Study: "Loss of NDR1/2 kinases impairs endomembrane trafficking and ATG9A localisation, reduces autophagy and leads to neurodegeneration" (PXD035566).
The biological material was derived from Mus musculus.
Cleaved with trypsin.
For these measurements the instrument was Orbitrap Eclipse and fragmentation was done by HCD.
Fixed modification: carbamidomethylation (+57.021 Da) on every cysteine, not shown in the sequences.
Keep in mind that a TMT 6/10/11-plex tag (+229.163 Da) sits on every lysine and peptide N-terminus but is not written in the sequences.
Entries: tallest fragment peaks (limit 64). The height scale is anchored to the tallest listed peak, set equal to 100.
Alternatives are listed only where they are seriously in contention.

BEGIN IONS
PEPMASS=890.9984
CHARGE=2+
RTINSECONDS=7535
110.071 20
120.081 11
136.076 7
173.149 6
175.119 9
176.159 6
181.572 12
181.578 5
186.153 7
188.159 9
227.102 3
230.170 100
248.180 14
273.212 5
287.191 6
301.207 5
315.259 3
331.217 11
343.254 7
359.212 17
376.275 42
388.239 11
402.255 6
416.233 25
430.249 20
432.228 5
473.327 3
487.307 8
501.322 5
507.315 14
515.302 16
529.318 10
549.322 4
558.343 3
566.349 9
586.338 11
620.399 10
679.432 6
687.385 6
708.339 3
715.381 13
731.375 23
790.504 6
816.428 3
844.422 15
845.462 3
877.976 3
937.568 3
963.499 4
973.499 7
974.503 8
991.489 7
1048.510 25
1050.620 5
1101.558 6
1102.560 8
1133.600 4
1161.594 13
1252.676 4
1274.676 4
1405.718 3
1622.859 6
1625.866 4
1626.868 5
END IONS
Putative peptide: GEVAEEFGIIMK 0.99
PTMs: only the fixed ones; Molecular formula: C75[13C]8H135N15[15N]2O23S; Calculated mass: 1779.9847 Da; Intensity explained: 55%; Cleavages seen: 11 of 11; Protein's organism: Mus musculus; Neutral mass: 1779.982 Da; Stretches of unproven order: none
What each peak is:
* 376.275 = y1
* 507.315 = y2
* 620.399 = y3
* 790.504 = y5
* 937.568 = y6
* 287.191 = b1
* 416.233 = b2
* 515.302 = b3
* 586.338 = b4
* 715.381 = b5
* 844.422 = b6
* 991.489 = b7
* 1048.510 = b8
* 1161.594 = b9
* 1274.676 = b10
* 1405.718 = b11
* 388.239 = a2
* 487.307 = a3
* 558.343 = a4
* 687.385 = a5
* 816.428 = a6
* 963.499 = a7
* 1133.600 = a9
* 120.081 = imm F
* 230.170 = cleaved tag